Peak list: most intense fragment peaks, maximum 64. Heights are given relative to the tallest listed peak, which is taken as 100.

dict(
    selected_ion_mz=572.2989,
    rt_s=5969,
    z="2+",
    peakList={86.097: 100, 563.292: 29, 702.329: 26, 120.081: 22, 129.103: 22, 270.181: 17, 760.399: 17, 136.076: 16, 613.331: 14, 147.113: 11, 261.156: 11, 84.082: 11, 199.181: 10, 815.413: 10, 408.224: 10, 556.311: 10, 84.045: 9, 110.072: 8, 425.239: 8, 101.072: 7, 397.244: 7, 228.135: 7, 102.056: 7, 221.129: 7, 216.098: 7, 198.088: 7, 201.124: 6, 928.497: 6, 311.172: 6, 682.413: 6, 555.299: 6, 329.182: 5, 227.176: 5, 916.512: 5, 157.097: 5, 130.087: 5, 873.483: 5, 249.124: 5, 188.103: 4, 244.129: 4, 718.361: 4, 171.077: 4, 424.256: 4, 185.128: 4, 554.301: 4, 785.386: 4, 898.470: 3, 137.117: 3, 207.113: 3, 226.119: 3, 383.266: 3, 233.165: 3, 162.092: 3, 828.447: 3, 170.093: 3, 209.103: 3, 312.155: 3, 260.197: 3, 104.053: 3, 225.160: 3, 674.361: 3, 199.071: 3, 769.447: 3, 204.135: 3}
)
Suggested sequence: QSLIMYFNK
Probability: 99%
Chemical formula: C53H82N12O14S | Precursor mass error: +3.3 ppm | Explained intensity: 68% | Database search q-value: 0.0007 | Order taken from the database: Q1-S2, M5-Y6
Matched peaks:
mz,ion
147.113,y1
261.156,y2
408.224,y3
702.329,y5
815.413,y6
928.497,y7
216.098,b2
329.182,b3
129.103,y1-H2O
130.087,y1-NH3
244.129,y2-NH3
198.088,b2-H2O
199.071,b2-NH3
311.172,b3-H2O
312.155,b3-NH3
424.256,b4-H2O
425.239,b4-NH3
555.299,b5-H2O
718.361,b6-H2O
101.072,a1
188.103,a2
563.292,precursor-H2O^2
199.181,internal-LI-CO
201.124,internal-SL
227.176,internal-LI
84.045,imm Q-NH3
84.082,imm K-NH3
86.097,imm L/I
104.053,imm M
120.081,imm F
136.076,imm Y

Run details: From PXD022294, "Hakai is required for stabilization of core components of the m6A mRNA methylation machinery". Species of origin: Drosophila melanogaster. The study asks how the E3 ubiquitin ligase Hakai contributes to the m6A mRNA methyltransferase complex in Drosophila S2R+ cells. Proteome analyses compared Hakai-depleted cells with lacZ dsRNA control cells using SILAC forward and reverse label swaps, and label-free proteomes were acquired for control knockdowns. Sample details: strain: S2R+; material: cells; silac mix: Hakai knockdown (heavy) vs lacZ control knockdown (light), forward. The digest was prepared with trypsin. Acquisition: HCD on Q Exactive Plus.